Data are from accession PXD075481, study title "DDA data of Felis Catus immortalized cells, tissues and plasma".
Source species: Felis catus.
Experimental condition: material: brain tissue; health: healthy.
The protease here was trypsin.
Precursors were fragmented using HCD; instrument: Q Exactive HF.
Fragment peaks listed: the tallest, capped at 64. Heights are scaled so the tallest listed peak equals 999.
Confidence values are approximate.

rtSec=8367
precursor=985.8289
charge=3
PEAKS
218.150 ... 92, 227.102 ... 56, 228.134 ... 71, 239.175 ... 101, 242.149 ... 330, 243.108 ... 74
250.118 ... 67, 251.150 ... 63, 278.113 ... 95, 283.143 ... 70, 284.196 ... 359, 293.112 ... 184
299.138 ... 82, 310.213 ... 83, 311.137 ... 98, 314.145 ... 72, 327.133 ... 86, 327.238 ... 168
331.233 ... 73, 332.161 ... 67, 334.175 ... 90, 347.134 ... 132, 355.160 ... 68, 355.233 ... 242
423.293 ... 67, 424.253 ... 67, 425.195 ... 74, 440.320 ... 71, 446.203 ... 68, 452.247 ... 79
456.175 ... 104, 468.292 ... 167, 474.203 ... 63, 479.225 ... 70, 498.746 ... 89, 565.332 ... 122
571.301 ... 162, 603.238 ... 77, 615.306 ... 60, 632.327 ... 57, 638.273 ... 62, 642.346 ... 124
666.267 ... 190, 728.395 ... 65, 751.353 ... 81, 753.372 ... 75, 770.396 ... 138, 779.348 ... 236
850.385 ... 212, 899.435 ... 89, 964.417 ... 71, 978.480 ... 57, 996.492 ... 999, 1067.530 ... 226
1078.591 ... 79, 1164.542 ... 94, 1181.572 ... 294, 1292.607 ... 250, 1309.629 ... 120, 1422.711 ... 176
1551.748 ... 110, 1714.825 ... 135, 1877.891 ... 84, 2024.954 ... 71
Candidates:
#1 LGLALNYSVFYYEIQNAPEQACHLAK, probability 0.99
Mods: none | Calculated mass: 2954.4637 Da | Bonds covered: 17 of 25 | Protein's organism: Felis catus
Peak identities: 218.150 -> y2; 331.233 -> y3; 468.292 -> y4; 571.301 -> y5; 770.396 -> y7; 899.435 -> y8; 996.492 -> y9; 498.746 -> y9 2+; 1067.530 -> y10; 1181.572 -> y11; 1309.629 -> y12; 1422.711 -> y13; 1551.748 -> y14; 1714.825 -> y15; 1877.891 -> y16; 2024.954 -> y17; 284.196 -> b3; 355.233 -> b4; 1078.591 -> b10; 753.372 -> y7-NH3; 978.480 -> y9-H2O; 1164.542 -> y11-NH3; 1292.607 -> y12-NH3; 565.332 -> b6-NH3; 728.395 -> b7-NH3; 327.238 -> a4; 227.102 -> int(PE); 228.134 -> int(LN); 242.149 -> int(IQ); 243.108 -> int(QN); 250.118 -> int(NY-CO); 251.150 -> int(HL); 278.113 -> int(NY); 283.143 -> int(FY-CO); 293.112 -> int(YE); 299.138 -> int(YY-CO); 311.137 -> int(FY); 314.145 -> int(QNA); 327.133 -> int(YY); 334.175 -> int(SVF); 355.160 -> int(PEQ); 425.195 -> int(ACHL); 456.175 -> int(YYE); 474.203 -> int(FYY); 666.267 -> int(PEQACH)